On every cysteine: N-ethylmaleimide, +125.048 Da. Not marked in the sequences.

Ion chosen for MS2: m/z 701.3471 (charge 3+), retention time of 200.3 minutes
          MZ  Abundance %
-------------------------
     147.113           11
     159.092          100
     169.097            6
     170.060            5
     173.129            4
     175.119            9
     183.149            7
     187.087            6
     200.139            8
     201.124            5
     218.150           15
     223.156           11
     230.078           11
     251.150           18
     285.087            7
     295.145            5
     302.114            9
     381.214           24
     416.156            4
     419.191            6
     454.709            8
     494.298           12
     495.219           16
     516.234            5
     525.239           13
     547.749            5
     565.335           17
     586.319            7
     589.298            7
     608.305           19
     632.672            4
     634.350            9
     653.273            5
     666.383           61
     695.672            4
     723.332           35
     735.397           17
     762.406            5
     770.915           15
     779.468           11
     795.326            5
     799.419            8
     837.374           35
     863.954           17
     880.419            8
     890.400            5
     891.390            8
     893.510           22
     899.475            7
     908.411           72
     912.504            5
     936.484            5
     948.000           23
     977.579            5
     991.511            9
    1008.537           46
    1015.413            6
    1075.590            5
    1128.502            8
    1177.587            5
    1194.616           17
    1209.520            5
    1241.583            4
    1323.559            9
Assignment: HIEDLDNAWDNITALYAK (confident)
Modified residues: none; Mass error: +3.7 ppm; Intensity explained: 75%; Cleavages seen: 15 of 17; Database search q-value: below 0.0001; Protein match: Short stop, isoform H (shot, A1Z9J3); Protein's organism: Drosophila melanogaster; Measured neutral mass: 2101.019 Da; Residues whose order the peaks leave open: H1-I2, E3-D4
Annotation: 147.11 [y1] | 159.09 [imm W] | 200.14 [y2-H2O] | 201.12 [y2-NH3] | 218.15 [y2] | 223.16 [a2] | 230.08 [internal DN] | 251.15 [b2] | 302.11 [internal WD] | 381.21 [y3] | 416.16 [internal WDN] | 419.19 [b7 2+] | 454.71 [b8 2+] | 494.30 [y4] | 495.22 [b4] | 547.75 [b9 2+] | 565.34 [y5] | 589.30 [y10-NH3 2+] | 608.31 [b5] | 653.27 [b11-H2O 2+] | 666.38 [y6] | 695.67 [p-NH3 3+] | 723.33 [b6] | 779.47 [y7] | 837.37 [b7] | 880.42 [a8] | 890.40 [b8-H2O] | 891.39 [b8-NH3] | 893.51 [y8] | 908.41 [b8] | 991.51 [y9-NH3] | 1008.54 [y9] | 1177.59 [y10-NH3] | 1194.62 [y10] | 1209.52 [b10] | 1323.56 [b11]

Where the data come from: The sample was prepared from Drosophila melanogaster. Conditions of this sample: strain: S2R+; material: cells; genotype: control knockdown (lacZ dsRNA). Proteolysis: trypsin. The mass spectrometer used was Q Exactive Plus, with HCD as the fragmentation method.